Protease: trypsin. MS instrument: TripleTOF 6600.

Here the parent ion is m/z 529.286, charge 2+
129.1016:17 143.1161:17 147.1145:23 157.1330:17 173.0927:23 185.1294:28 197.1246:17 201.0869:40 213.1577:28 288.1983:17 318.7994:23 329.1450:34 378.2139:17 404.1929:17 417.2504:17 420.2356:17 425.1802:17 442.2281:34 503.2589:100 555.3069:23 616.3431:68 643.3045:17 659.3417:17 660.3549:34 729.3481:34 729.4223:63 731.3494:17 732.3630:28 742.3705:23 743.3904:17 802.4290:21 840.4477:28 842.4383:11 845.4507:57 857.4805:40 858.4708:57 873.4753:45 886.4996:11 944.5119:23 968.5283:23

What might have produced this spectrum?
#1 AEQLLVNDR, probability 99%

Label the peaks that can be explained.
a2 173.0927
b2 201.0869
int. LV 213.1577
b3 329.1450
y3 404.1929
y7-18^2 420.2356
b4 442.2281
y4 503.2589
b5 555.3069
y5 616.3431
y6 729.4223
y7-17 840.4477
y7 857.4805
y8-18 968.5283